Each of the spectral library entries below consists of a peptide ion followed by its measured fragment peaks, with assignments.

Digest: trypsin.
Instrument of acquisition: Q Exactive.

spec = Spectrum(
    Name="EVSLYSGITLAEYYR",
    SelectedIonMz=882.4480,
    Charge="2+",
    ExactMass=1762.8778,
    msms=[(102.054, 15.8, "a1"), (120.081, 24.1), (129.103, 15.5), (129.830, 4.7), (136.076, 100.0, "imm Y"), (155.118, 5.8), (159.092, 22.0), (173.128, 31.3), (175.120, 42.1, "y1"), (183.113, 39.0), (187.108, 6.1, "int VS"), (187.144, 8.0, "int IT-CO"), (201.124, 95.4, "a2"), (211.108, 27.3, "b2-H2O"), (215.139, 11.4, "int IT"), (229.118, 44.6, "b2"), (244.165, 6.4), (249.161, 7.7), (280.130, 34.0), (298.141, 89.8, "b3-H2O"), (316.151, 28.3, "b3"), (321.155, 5.5, "y2-NH3"), (338.183, 6.5, "y2"), (365.218, 10.4), (383.231, 7.7), (393.211, 9.7), (406.730, 5.1), (411.223, 20.3, "b4-H2O"), (443.113, 8.1), (443.167, 8.0), (501.247, 33.4, "y3"), (630.281, 12.8, "y4"), (701.330, 11.1, "y5"), (702.321, 7.4), (724.981, 6.6), (734.343, 6.3), (736.189, 6.5), (754.313, 6.1), (814.407, 16.3, "y6"), (915.451, 78.0, "y7"), (1028.545, 13.5, "y8"), (1085.563, 73.4, "y9"), (1138.856, 11.3), (1155.591, 8.9), (1172.596, 86.6, "y10"), (1173.590, 87.5, "y10 isotope"), (1318.643, 9.1, "y11-NH3"), (1335.664, 95.7, "y11"), (1376.426, 7.3), (1423.565, 9.3), (1535.780, 12.1, "y13"), (1536.761, 10.1), (1649.728, 6.5)]
)
Probability: 99%

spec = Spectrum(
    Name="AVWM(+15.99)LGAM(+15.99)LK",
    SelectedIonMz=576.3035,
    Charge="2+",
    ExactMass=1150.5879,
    msms=[(102.056, 1.9), (110.072, 4.4), (120.081, 15.8), (127.087, 3.9), (129.103, 12.1, "y1-H2O"), (130.066, 7.0), (130.087, 6.9, "y1-NH3"), (132.082, 11.1), (136.076, 10.0), (143.118, 36.8, "a2"), (147.113, 10.5, "y1"), (149.071, 2.9), (155.082, 2.5), (159.092, 100.0, "imm W"), (169.134, 5.6), (170.061, 23.9), (171.113, 9.8, "b2"), (175.119, 2.2), (176.108, 1.4), (187.087, 6.0), (197.129, 5.6), (212.103, 3.6), (215.139, 1.2), (219.081, 1.3, "int AM(+15.99)"), (225.102, 3.0), (233.133, 7.5, "int M(+15.99)L-CO"), (242.151, 2.5, "int LGA"), (253.098, 31.6), (254.150, 2.6), (258.161, 1.6, "int VW-CO"), (260.198, 6.6, "y2"), (261.128, 5.2, "int M(+15.99)L"), (270.124, 3.3), (276.103, 6.5, "int GAM(+15.99)"), (286.157, 1.2, "int VW"), (297.192, 2.3), (304.162, 2.3), (318.149, 1.6, "int M(+15.99)LG"), (325.188, 5.2), (334.123, 7.4, "int WM(+15.99)"), (343.236, 6.9, "y3-CH4SO"), (357.192, 7.2, "b3"), (389.187, 6.7, "int M(+15.99)LGA"), (407.235, 6.8, "y3"), (414.272, 4.7, "y4-CH4SO"), (418.739, 4.1), (438.277, 1.4), (471.294, 17.4, "y5-CH4SO"), (472.230, 1.1), (474.278, 1.2), (478.272, 3.4, "y4"), (483.238, 2.0), (504.232, 2.6, "b4"), (535.293, 18.7, "y5"), (584.379, 24.7, "y6-CH4SO"), (648.377, 22.2, "y6"), (667.417, 15.9), (731.416, 21.7, "y7-CH4SO"), (795.415, 9.7, "y7"), (853.501, 9.1), (900.466, 10.6), (917.495, 13.6, "y8-CH4SO"), (964.464, 2.0, "y8-NH3"), (981.501, 1.5, "y8")]
)
Probability: 99%

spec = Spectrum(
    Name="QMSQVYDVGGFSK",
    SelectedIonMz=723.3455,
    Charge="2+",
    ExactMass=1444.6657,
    msms=[(101.071, 13.2, "a1"), (105.067, 15.0), (120.081, 17.3, "imm F"), (129.065, 3.6), (129.102, 18.6, "y1-H2O"), (131.082, 4.9), (136.076, 11.4, "imm Y"), (139.087, 3.8), (143.118, 14.2), (147.113, 10.8, "y1"), (159.077, 78.5), (167.082, 42.5), (169.134, 5.5), (183.113, 6.3), (185.092, 18.4), (197.129, 4.8), (198.088, 5.7), (201.123, 8.0), (214.100, 17.3), (214.119, 3.3, "int VGG"), (215.084, 5.7), (216.098, 34.1), (216.135, 6.6, "y2-H2O"), (228.136, 3.0), (229.118, 6.5), (230.114, 100.0), (232.112, 8.3, "a2"), (232.242, 3.7), (234.145, 39.7, "y2"), (242.096, 8.1, "b2-H2O"), (243.081, 7.8, "b2-NH3"), (255.132, 3.4), (259.165, 8.8), (260.107, 8.1, "b2"), (270.147, 4.0), (279.096, 4.5), (280.166, 11.8), (284.162, 6.0), (301.186, 14.1), (315.170, 3.2), (329.128, 18.0, "b3-H2O"), (330.110, 5.6, "b3-NH3"), (347.139, 7.2, "b3"), (367.209, 36.0), (381.214, 3.8, "y3"), (434.261, 20.3), (438.235, 9.0, "y4"), (440.161, 6.1), (442.224, 5.0), (442.488, 4.3), (442.538, 6.9), (457.187, 7.4, "b4-H2O"), (495.256, 32.1, "y5"), (535.244, 4.0), (594.323, 27.1, "y6"), (648.397, 14.3), (676.403, 4.9), (709.353, 11.1, "y7"), (844.510, 38.9), (872.410, 22.5, "y8"), (970.564, 4.8), (988.557, 26.0), (1117.601, 18.4), (1354.568, 6.5)]
)
Probability: 99%

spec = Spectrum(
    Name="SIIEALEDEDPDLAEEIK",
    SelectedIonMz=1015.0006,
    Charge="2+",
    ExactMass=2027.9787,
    msms=[(106.606, 5.8), (120.081, 7.8), (129.066, 5.9), (129.103, 11.8, "y1-H2O"), (130.087, 14.7, "y1-NH3"), (136.076, 20.7), (147.113, 34.0, "y1"), (150.793, 6.3), (155.082, 11.2), (173.129, 62.2, "a2"), (183.113, 6.0, "b2-H2O"), (185.129, 10.3, "int AL"), (199.180, 11.5), (201.123, 68.6, "b2"), (213.088, 28.6, "int DP"), (215.140, 23.4, "int IE-CO"), (228.935, 6.6), (243.134, 95.7, "int IE"), (260.197, 19.6, "y2"), (272.124, 10.0), (296.198, 7.8, "b3-H2O"), (314.172, 60.3, "int IEA"), (314.208, 31.4, "b3"), (316.880, 10.0), (326.172, 16.1, "int PDL"), (330.130, 14.6, "int AEE"), (383.192, 15.0), (397.209, 8.5, "int PDLA"), (401.203, 16.1), (425.241, 19.2, "b4-H2O"), (441.196, 10.4, "int DPDL"), (443.255, 14.8, "b4"), (514.288, 14.9, "b5"), (518.283, 13.8, "y4"), (526.254, 8.7, "int PDLAE"), (589.316, 25.6, "y5"), (655.291, 41.6, "int PDLAEE"), (702.410, 11.9, "y6"), (769.471, 11.4), (914.487, 100.0, "y8"), (968.556, 11.2), (1402.624, 15.5, "y12")]
)
Probability: 99%

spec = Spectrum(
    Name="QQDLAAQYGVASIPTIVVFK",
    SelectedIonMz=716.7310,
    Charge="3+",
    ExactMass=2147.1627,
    msms=[(101.071, 16.7, "a1"), (102.056, 8.8), (104.053, 10.6), (110.072, 4.1), (120.081, 53.3, "imm F"), (129.067, 4.2), (129.103, 31.9, "y1-H2O"), (130.086, 6.8, "y1-NH3"), (133.061, 19.3), (136.076, 100.0, "imm Y"), (147.113, 15.1, "y1"), (157.097, 9.7, "int GV"), (159.092, 56.7), (170.060, 4.0), (171.113, 6.3, "int VA"), (181.097, 15.2, "int PT-H2O"), (187.087, 4.6), (197.128, 3.9, "y3++"), (199.108, 28.1, "int PT"), (201.124, 4.0, "int SI"), (204.135, 13.5), (215.139, 11.7, "int TI"), (227.103, 39.4), (228.135, 22.3, "int GVA"), (240.099, 6.2, "b2-NH3"), (258.109, 4.0), (259.124, 9.0), (292.129, 4.4, "int QY"), (294.182, 35.5, "y2"), (300.157, 6.2, "int DLA"), (302.115, 24.2), (312.192, 29.5, "int IPT"), (314.158, 5.1), (319.139, 13.6), (340.188, 23.2), (355.126, 12.3, "b3-NH3"), (378.188, 6.3), (383.266, 11.9), (393.250, 13.9, "y3"), (411.260, 31.2, "int PTIV"), (423.200, 11.9), (440.214, 9.2), (443.162, 8.7), (451.220, 4.7), (453.272, 12.0), (459.720, 4.8), (468.211, 14.7, "b4-NH3"), (485.235, 4.4, "b4"), (485.259, 4.2), (492.319, 15.3, "y4"), (510.329, 3.8, "int PTIVV"), (538.260, 3.9, "b5-H2O"), (539.249, 19.1, "b5-NH3"), (556.277, 11.4, "b5"), (610.286, 7.1, "b6-NH3"), (627.308, 12.4, "b6"), (737.358, 12.4, "b7-H2O"), (755.365, 13.1, "b7"), (803.509, 46.6, "y7"), (901.390, 6.0), (975.450, 8.0, "b9"), (1003.620, 3.9, "y9"), (1074.650, 6.0, "y10"), (2002.851, 5.0)]
)
Probability: 99%